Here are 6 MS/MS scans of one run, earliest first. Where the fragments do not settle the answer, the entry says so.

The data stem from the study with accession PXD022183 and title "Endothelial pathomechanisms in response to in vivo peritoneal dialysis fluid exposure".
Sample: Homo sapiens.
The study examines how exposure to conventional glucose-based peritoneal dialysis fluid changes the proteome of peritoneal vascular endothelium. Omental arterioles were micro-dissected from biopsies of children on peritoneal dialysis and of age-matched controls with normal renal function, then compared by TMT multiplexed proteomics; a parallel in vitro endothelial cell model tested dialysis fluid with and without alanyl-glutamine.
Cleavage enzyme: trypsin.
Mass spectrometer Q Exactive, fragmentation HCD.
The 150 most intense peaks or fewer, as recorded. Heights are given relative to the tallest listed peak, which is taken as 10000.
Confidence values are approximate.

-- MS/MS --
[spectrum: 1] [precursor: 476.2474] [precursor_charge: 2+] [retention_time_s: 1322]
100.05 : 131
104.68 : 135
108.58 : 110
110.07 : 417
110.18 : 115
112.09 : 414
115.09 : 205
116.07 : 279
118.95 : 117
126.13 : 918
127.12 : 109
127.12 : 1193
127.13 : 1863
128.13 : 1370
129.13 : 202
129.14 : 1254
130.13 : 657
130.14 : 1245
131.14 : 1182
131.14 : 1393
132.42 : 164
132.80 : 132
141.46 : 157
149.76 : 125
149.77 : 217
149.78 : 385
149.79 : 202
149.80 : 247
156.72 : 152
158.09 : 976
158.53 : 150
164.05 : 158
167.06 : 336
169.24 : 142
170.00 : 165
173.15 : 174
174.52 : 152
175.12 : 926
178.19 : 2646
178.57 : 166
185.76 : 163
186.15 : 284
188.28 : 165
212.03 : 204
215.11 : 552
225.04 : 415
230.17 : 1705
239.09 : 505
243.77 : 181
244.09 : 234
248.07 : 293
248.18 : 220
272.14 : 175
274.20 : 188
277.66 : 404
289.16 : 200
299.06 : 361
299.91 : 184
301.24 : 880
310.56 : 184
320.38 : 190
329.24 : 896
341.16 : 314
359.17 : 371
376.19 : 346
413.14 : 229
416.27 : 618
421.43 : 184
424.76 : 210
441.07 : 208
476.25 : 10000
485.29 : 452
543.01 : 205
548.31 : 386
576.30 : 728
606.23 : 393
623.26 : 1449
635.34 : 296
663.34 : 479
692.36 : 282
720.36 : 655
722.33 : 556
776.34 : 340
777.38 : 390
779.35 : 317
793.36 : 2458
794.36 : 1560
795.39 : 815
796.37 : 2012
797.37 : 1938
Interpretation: (tmt)-VSC(cam)SGGR
Reliability: 95%
Formula: C34[13C]4H67N12[15N]O13S
Mass error: -0.4 ppm
Backbone bonds with an ion: 6 of 6
Observed mass: 950.480 Da
Ions assigned: 112.09 -> imm. R-17, 126.13 -> reporter, 127.12 -> reporter, 127.12 -> reporter, 127.13 -> reporter, 128.13 -> reporter, 129.13 -> reporter, 129.14 -> reporter, 130.13 -> reporter, 130.14 -> reporter, 131.14 -> reporter, 131.14 -> reporter, 158.09 -> y1-17, 175.12 -> y1, 215.11 -> y2-17, 230.17 -> whole tag, 272.14 -> y3-17, 289.16 -> y3, 301.24 -> a1, 329.24 -> b1, 359.17 -> y4-17, 376.19 -> y4, 416.27 -> b2, 476.25 -> precursor^2, 548.31 -> a3, 576.30 -> b3, 606.23 -> y6-17, 623.26 -> y6, 635.34 -> a4, 663.34 -> b4, 692.36 -> a5, 720.36 -> b5, 777.38 -> b6

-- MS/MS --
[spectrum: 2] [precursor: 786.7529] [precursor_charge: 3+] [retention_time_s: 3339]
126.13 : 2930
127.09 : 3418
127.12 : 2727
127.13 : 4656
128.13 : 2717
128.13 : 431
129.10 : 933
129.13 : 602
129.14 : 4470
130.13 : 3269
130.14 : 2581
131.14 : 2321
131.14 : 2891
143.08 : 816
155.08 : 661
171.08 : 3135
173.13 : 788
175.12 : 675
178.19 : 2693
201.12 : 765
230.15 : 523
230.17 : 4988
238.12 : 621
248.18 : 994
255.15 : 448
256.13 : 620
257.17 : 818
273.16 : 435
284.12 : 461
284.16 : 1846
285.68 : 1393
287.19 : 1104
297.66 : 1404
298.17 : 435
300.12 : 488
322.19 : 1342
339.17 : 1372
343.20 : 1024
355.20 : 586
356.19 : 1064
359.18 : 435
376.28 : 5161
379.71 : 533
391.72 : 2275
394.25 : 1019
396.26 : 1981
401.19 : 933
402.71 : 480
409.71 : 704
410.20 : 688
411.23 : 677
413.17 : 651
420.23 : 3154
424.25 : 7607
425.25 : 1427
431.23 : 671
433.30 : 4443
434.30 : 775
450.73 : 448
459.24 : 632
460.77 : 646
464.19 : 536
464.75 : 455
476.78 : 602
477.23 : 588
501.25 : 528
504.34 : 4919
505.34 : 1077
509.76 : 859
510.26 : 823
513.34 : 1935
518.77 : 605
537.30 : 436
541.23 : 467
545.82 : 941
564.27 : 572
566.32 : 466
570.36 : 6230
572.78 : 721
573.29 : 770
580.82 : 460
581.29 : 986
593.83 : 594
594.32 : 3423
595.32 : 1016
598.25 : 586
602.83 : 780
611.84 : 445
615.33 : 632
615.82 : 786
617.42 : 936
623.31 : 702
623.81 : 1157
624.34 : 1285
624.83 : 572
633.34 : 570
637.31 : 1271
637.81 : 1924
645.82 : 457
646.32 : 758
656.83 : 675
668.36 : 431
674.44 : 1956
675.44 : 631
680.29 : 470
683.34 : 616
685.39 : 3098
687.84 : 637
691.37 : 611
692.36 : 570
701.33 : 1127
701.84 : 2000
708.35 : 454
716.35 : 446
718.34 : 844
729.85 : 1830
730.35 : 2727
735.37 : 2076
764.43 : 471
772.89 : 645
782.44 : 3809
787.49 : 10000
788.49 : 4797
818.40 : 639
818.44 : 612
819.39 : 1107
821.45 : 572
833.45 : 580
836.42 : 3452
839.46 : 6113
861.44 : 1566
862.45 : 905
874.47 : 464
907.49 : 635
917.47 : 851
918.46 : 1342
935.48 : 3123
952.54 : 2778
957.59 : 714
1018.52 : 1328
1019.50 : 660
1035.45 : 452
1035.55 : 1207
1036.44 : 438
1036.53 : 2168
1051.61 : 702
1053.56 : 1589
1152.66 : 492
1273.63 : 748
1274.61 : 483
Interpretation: (tmt)-GHP(ox)GPP(ox)GP(ox)P(ox)GEQGLP(ox)GLAGK(tmt)
Reliability: 70%
Observed mass: 2357.237 Da
Ions assigned: 126.13 -> reporter, 127.12 -> reporter, 127.13 -> reporter, 128.13 -> reporter, 128.13 -> reporter, 129.13 -> reporter, 129.14 -> reporter, 130.13 -> reporter, 130.14 -> reporter, 131.14 -> reporter, 131.14 -> reporter, 230.17 -> whole tag, 284.12 -> int(P(ox)GP(ox)), 284.16 -> int(GLP(ox)), 287.19 -> b1, 297.66 -> b4^2, 298.17 -> b4^2 isotope, 300.12 -> int(P(ox)GE), 355.20 -> int(P(ox)GLA), 376.28 -> y1, 394.25 -> y6^2, 396.26 -> a2, 402.71 -> b6^2, 413.17 -> int(P(ox)P(ox)GE), 424.25 -> b2, 425.25 -> b2 isotope, 431.23 -> b7^2, 433.30 -> y2, 434.30 -> y2 isotope, 504.34 -> y3, 505.34 -> y3 isotope, 537.30 -> b3, 541.23 -> int(P(ox)P(ox)GEQ), 566.32 -> a4, 572.78 -> b10^2, 573.29 -> b10^2 isotope, 594.32 -> b4, 595.32 -> b4 isotope, 598.25 -> int(P(ox)P(ox)GEQG), 617.42 -> y4, 637.31 -> b11^2, 637.81 -> b11^2 isotope, 674.44 -> y5, 675.44 -> y5 isotope, 691.37 -> b5, 701.33 -> b12^2, 729.85 -> b13^2, 730.35 -> b13^2 isotope, 833.45 -> a7, 861.44 -> b7, 862.45 -> b7 isotope, 957.59 -> y8, 1036.53 -> y19^2

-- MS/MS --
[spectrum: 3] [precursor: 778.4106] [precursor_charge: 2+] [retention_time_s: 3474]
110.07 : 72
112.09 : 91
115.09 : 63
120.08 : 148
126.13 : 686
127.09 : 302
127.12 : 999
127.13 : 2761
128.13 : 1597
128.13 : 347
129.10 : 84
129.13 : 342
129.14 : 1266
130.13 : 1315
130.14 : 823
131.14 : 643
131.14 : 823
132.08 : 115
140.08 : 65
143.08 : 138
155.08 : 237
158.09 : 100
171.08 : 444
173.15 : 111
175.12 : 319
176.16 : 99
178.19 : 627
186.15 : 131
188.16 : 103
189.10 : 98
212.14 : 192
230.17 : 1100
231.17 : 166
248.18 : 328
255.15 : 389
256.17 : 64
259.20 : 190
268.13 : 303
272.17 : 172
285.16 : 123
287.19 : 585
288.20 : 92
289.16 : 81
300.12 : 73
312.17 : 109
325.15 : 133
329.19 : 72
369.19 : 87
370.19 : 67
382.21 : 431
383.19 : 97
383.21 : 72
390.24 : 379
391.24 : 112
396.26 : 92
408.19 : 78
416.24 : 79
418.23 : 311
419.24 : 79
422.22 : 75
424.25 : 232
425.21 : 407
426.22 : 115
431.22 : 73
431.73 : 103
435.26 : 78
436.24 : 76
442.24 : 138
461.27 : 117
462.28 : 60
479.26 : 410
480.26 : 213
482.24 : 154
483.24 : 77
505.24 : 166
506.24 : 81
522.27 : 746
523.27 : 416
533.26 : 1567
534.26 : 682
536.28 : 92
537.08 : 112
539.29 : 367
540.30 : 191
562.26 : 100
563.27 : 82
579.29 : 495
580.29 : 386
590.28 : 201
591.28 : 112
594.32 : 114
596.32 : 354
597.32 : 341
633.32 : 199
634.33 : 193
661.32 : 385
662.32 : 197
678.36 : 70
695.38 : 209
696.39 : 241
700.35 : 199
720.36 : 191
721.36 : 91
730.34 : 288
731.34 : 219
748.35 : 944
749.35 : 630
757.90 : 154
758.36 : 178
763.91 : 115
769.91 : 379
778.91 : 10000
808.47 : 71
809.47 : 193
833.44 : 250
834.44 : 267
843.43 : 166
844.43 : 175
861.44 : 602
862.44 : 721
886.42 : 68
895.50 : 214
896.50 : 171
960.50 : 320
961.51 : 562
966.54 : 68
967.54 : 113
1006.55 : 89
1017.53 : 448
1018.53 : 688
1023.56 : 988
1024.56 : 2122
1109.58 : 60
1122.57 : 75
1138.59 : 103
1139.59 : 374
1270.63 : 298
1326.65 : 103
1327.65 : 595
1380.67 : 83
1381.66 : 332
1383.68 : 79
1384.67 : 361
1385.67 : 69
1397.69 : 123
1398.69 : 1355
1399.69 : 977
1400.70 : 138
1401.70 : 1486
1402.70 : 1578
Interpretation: (tmt)-GMDGASIVGPP(ox)GPR
Reliability: 90%
Formula: C63[13C]4H111N18[15N]O21S
Mass error: +2.5 ppm
Backbone bonds with an ion: 13 of 13
Observed mass: 1554.807 Da
Ions assigned: 112.09 -> imm. R-17, 126.13 -> reporter, 127.12 -> reporter, 127.13 -> reporter, 128.13 -> reporter, 128.13 -> reporter, 129.13 -> reporter, 129.14 -> reporter, 130.13 -> reporter, 130.14 -> reporter, 131.14 -> reporter, 131.14 -> reporter, 158.09 -> y1-17, 175.12 -> y1, 230.17 -> whole tag, 231.17 -> whole tag isotope, 255.15 -> y2-17, 259.20 -> a1, 268.13 -> int(GPP(ox)), 272.17 -> y2, 287.19 -> b1, 288.20 -> b1 isotope, 312.17 -> y3-17, 325.15 -> int(GPP(ox)G), 329.19 -> y3, 390.24 -> a2, 391.24 -> a2 isotope, 418.23 -> b2, 419.24 -> b2 isotope, 425.21 -> y4-17, 426.22 -> y4-17 isotope, 442.24 -> y4, 522.27 -> y5-17, 523.27 -> y5-17 isotope, 533.26 -> b3, 534.26 -> b3 isotope, 539.29 -> y5, 540.30 -> y5 isotope, 579.29 -> y6-17, 580.29 -> y6-17 isotope, 590.28 -> b4, 591.28 -> b4 isotope, 596.32 -> y6, 633.32 -> a5, 661.32 -> b5, 662.32 -> b5 isotope, 678.36 -> y7-17, 695.38 -> y7, 720.36 -> a6, 721.36 -> a6 isotope, 730.34 -> b6-18, 731.34 -> b6-18 isotope, 748.35 -> b6, 749.35 -> b6 isotope, 808.47 -> y8, 833.44 -> a7, 834.44 -> a7 isotope, 843.43 -> b7-18, 844.43 -> b7-18 isotope, 861.44 -> b7, 895.50 -> y9, 896.50 -> y9 isotope, 960.50 -> b8, 966.54 -> y10, 1017.53 -> b9, 1023.56 -> y11, 1138.59 -> y12

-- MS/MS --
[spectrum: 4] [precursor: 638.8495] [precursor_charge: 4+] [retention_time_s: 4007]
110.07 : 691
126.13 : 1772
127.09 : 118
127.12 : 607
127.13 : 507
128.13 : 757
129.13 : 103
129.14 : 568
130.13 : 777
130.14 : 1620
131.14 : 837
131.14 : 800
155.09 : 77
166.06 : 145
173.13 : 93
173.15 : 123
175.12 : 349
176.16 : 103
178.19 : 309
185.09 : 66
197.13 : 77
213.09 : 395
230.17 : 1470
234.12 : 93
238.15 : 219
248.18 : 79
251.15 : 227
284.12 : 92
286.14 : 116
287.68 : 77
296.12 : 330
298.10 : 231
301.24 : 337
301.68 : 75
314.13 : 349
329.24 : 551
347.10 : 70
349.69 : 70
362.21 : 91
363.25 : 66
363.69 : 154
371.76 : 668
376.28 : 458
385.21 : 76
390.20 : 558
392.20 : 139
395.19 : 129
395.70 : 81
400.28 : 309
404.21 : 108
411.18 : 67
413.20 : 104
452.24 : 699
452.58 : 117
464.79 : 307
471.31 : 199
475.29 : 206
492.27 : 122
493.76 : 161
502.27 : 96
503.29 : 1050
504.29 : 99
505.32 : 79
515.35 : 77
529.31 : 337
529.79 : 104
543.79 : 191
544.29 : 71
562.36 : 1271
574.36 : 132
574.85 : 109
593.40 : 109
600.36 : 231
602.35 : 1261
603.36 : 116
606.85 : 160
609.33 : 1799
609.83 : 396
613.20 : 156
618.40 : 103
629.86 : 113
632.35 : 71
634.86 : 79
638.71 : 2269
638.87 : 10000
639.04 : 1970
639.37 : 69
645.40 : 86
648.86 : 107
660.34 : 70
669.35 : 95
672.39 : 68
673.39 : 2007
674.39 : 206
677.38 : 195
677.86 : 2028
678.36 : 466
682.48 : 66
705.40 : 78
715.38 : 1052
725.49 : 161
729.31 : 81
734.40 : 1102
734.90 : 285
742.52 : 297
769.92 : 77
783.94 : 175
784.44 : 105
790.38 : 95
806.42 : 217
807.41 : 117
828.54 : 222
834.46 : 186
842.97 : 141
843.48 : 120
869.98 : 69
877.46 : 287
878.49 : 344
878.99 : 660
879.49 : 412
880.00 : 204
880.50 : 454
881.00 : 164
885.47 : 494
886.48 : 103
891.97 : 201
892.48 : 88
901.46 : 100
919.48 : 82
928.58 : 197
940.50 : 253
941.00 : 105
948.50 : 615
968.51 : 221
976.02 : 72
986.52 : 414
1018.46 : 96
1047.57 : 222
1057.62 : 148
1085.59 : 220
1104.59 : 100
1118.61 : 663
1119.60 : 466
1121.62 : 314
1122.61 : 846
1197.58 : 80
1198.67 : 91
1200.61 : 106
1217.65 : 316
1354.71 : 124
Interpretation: (tmt)-C(cam)IVAPDTVIHC(cam)EGEPIK(tmt)R
Reliability: 99%
Formula: C105[13C]8H188N28[15N]2O32S2
Mass error: +1.3 ppm
Backbone bonds with an ion: 14 of 17
Observed mass: 2551.369 Da
Ions assigned: 110.07 -> imm. H, 126.13 -> reporter, 127.12 -> reporter, 127.13 -> reporter, 128.13 -> reporter, 129.13 -> reporter, 129.14 -> reporter, 130.13 -> reporter, 130.14 -> reporter, 131.14 -> reporter, 131.14 -> reporter, 175.12 -> y1, 185.09 -> int(PD-28), 213.09 -> int(PD), 230.17 -> whole tag, 251.15 -> int(IH), 284.12 -> int(APD), 296.12 -> int(PDT-18), 298.10 -> int(HC(cam)), 314.13 -> int(PDT), 347.10 -> int(C(cam)EG), 362.21 -> a1, 363.25 -> y4-17^2, 371.76 -> y4^2, 390.20 -> b1, 411.18 -> int(IHC(cam)), 413.20 -> int(PDTV), 452.24 -> y9^3, 452.58 -> y9^3 isotope, 464.79 -> y6^2, 475.29 -> a2, 503.29 -> b2, 504.29 -> b2 isotope, 515.35 -> y2-17, 529.31 -> y7^2, 574.36 -> a3, 602.35 -> b3, 603.36 -> b3 isotope, 609.33 -> y8^2, 609.83 -> y8^2 isotope, 645.40 -> a4, 669.35 -> y9-17^2, 673.39 -> b4, 674.39 -> b4 isotope, 677.86 -> y9^2, 678.36 -> y9^2 isotope, 725.49 -> y4-17, 734.40 -> y10^2, 734.90 -> y10^2 isotope, 742.52 -> y4, 783.94 -> y11^2, 784.44 -> y11^2 isotope, 834.46 -> y12^2, 885.47 -> b6, 886.48 -> b6 isotope, 891.97 -> y13^2, 892.48 -> y13^2 isotope, 928.58 -> y6, 940.50 -> y14^2, 941.00 -> y14^2 isotope, 968.51 -> b7-18, 976.02 -> y15^2, 986.52 -> b7, 1057.62 -> y7, 1085.59 -> b8, 1198.67 -> b9, 1217.65 -> y8, 1354.71 -> y9

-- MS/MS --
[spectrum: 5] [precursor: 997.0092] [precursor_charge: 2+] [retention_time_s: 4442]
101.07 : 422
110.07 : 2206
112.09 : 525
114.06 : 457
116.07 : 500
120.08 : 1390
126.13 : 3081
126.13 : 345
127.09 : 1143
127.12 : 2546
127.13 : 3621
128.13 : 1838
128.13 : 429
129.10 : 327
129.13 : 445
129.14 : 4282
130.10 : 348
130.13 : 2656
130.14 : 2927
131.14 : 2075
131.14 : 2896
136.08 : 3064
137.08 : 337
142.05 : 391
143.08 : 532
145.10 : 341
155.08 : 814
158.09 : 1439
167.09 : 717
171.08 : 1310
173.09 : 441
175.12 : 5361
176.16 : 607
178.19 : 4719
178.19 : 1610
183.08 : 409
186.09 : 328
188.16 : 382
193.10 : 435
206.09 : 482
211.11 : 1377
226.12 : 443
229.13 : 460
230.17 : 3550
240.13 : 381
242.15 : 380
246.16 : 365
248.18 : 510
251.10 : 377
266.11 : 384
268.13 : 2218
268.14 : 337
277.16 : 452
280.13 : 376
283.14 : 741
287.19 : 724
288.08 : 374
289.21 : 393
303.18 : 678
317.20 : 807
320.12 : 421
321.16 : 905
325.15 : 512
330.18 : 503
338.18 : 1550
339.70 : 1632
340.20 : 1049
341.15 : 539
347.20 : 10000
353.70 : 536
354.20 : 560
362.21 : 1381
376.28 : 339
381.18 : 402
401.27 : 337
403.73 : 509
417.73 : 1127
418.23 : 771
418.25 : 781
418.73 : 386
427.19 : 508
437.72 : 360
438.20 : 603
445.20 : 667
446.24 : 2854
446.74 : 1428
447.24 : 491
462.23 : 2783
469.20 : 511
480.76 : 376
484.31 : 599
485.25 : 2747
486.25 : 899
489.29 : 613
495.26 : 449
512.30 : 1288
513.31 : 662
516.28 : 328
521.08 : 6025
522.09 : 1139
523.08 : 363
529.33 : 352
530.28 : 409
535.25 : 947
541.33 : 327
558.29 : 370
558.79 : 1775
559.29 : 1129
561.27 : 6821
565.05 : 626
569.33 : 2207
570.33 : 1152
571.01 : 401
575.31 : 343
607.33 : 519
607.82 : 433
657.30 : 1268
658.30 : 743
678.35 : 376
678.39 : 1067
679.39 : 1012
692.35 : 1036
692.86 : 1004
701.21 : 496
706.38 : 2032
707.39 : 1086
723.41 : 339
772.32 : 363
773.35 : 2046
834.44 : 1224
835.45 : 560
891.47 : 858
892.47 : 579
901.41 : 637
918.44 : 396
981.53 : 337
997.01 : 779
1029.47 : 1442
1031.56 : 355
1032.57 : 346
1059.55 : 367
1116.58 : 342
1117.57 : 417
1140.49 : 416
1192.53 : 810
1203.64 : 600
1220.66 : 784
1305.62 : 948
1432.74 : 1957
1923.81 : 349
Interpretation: (tmt)-SEDPDQQYLILN(deam)TAR
Reliability: 99%
Formula: C83[13C]4H138N21[15N]O31
Mass error: +1.8 ppm
Backbone bonds with an ion: 12 of 14
Observed mass: 1992.004 Da
Ions assigned: 101.07 -> imm. Q, 112.09 -> imm. R-17, 126.13 -> reporter, 126.13 -> reporter, 127.12 -> reporter, 127.13 -> reporter, 128.13 -> reporter, 128.13 -> reporter, 129.13 -> reporter, 129.14 -> reporter, 130.13 -> reporter, 130.14 -> reporter, 131.14 -> reporter, 131.14 -> reporter, 136.08 -> imm. Y, 137.08 -> imm. Y isotope, 158.09 -> y1-17, 175.12 -> y1, 229.13 -> y2-17, 230.17 -> whole tag, 246.16 -> y2, 289.21 -> a1, 317.20 -> b1, 330.18 -> y3-17, 341.15 -> int(PDQ), 347.20 -> y3, 418.25 -> a2, 445.20 -> y4-17, 462.23 -> y4, 469.20 -> int(PDQQ), 558.29 -> y5-17, 561.27 -> b3, 575.31 -> y5, 773.35 -> b5, 901.41 -> b6, 997.01 -> precursor^2, 1029.47 -> b7, 1192.53 -> b8, 1203.64 -> y10-17, 1220.66 -> y10, 1305.62 -> b9, 1432.74 -> y12

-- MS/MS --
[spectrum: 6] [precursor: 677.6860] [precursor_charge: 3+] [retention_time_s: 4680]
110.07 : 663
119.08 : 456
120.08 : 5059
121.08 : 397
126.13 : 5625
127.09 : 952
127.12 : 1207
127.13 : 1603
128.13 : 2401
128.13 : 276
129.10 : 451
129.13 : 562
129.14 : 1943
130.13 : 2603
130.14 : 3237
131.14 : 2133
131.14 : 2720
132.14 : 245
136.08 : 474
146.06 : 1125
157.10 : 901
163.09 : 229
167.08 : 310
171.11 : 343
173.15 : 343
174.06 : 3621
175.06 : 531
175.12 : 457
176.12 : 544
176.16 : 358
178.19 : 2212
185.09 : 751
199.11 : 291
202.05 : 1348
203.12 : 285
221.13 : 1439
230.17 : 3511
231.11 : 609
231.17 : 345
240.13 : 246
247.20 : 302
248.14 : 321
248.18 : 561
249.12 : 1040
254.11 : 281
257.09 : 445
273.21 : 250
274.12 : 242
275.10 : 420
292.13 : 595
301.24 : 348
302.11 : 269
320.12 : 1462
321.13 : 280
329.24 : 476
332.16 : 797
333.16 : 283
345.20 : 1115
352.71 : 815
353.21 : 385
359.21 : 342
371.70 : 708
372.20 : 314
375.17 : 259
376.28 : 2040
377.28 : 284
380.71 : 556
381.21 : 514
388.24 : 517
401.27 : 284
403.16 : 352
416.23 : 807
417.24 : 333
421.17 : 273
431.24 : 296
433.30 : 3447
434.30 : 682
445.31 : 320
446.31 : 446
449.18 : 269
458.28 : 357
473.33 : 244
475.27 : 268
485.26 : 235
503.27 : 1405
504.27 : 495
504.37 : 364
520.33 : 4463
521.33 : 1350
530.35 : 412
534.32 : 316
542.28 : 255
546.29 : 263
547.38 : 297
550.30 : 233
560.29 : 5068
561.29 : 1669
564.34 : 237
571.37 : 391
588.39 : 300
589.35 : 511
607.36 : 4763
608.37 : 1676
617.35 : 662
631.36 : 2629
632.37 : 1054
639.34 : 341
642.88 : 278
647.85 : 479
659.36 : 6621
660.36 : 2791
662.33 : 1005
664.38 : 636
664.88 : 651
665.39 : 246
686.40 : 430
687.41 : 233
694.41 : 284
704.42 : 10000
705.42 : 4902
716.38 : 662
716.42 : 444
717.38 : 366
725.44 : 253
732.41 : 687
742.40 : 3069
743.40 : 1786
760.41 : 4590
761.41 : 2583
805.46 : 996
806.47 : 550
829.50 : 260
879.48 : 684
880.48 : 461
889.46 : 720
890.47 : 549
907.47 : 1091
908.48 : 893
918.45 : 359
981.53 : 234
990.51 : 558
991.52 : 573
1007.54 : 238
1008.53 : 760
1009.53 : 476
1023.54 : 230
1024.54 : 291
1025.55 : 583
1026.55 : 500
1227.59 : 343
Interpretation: (tmt)-DASGVTFTW(diox)TPSSGK(tmt)
Reliability: 90%
Formula: C84[13C]8H141N19[15N]2O30
Mass error: -0.0 ppm
Backbone bonds with an ion: 14 of 14
Observed mass: 2030.036 Da
Ions assigned: 120.08 -> imm. F, 121.08 -> imm. F isotope, 126.13 -> reporter, 127.12 -> reporter, 127.13 -> reporter, 128.13 -> reporter, 128.13 -> reporter, 129.10 -> int(GV-28), 129.13 -> reporter, 129.14 -> reporter, 130.13 -> reporter, 130.14 -> reporter, 131.14 -> reporter, 131.14 -> reporter, 132.14 -> reporter isotope, 157.10 -> int(GV), 167.08 -> int(PS-18), 171.11 -> int(TP-28), 185.09 -> int(PS), 199.11 -> int(TP), 221.13 -> int(TF-28), 230.17 -> whole tag, 231.11 -> int(TF-18), 231.17 -> whole tag isotope, 249.12 -> int(TF), 292.13 -> int(TW(diox)-28), 302.11 -> int(TW(diox)-18), 320.12 -> int(TW(diox)), 321.13 -> int(TW(diox)) isotope, 345.20 -> b1, 352.71 -> y5^2, 353.21 -> y5^2 isotope, 376.28 -> y1, 377.28 -> y1 isotope, 388.24 -> a2, 403.16 -> int(TW(diox)T-18), 416.23 -> b2, 417.24 -> b2 isotope, 421.17 -> int(TW(diox)T), 433.30 -> y2, 434.30 -> y2 isotope, 475.27 -> a3, 485.26 -> b3-18, 503.27 -> b3, 504.27 -> b3 isotope, 520.33 -> y3, 521.33 -> y3 isotope, 542.28 -> b4-18, 560.29 -> b4, 561.29 -> b4 isotope, 589.35 -> y4-18, 607.36 -> y4, 608.37 -> y4 isotope, 631.36 -> a5, 632.37 -> a5 isotope, 659.36 -> b5, 660.36 -> b5 isotope, 686.40 -> y5-18, 687.41 -> y5-18 isotope, 704.42 -> y5, 705.42 -> y5 isotope, 732.41 -> a6, 742.40 -> b6-18, 743.40 -> b6-18 isotope, 760.41 -> b6, 761.41 -> b6 isotope, 805.46 -> y6, 806.47 -> y6 isotope, 879.48 -> a7, 880.48 -> a7 isotope, 889.46 -> b7-18, 890.47 -> b7-18 isotope, 907.47 -> b7, 908.48 -> b7 isotope, 990.51 -> b8-18, 991.52 -> b8-18 isotope, 1008.53 -> b8, 1009.53 -> b8 isotope, 1023.54 -> y7, 1024.54 -> y7 isotope